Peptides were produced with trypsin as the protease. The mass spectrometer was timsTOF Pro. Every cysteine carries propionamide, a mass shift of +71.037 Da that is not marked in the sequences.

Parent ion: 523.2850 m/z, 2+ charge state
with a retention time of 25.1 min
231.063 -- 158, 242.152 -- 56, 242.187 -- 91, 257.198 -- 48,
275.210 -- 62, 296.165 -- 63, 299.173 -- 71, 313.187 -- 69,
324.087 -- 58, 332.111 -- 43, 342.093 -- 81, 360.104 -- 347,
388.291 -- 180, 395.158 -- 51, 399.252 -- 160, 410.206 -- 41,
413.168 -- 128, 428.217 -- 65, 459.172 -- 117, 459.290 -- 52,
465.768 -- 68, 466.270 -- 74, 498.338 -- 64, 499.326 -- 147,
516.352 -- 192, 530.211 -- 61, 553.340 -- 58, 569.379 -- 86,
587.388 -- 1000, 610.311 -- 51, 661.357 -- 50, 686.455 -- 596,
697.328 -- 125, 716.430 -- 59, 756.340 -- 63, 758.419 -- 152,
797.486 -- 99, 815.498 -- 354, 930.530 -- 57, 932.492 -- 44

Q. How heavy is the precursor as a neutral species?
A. 1044.555 Da; that is (m/z − 1.00728) times 2.

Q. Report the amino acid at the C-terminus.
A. Lysine, i.e. K.

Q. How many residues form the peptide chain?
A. Residues: 9.

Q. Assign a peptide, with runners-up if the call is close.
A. {"DDEVAQLKK": "99%"}

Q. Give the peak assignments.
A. {"231.063": "b2", "242.152": "internal QL", "242.187": "internal LK", "257.198": "y2-H2O", "275.210": "y2", "299.173": "internal VAQ", "313.187": "internal AQL", "332.111": "a3", "342.093": "b3-H2O", "360.104": "b3", "388.291": "y3", "399.252": "y7-H2O(2+)", "428.217": "internal EVAQ", "459.172": "b4", "465.768": "y8(2+)", "466.270": "y8(2+) isotope", "498.338": "y4-H2O", "499.326": "y4-NH3", "516.352": "y4", "530.211": "b5", "587.388": "y5", "686.455": "y6", "797.486": "y7-H2O", "815.498": "y7", "930.530": "y8"}

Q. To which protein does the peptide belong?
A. L-lactate dehydrogenase B chain (LDHB, P07195), residues 311 to 319.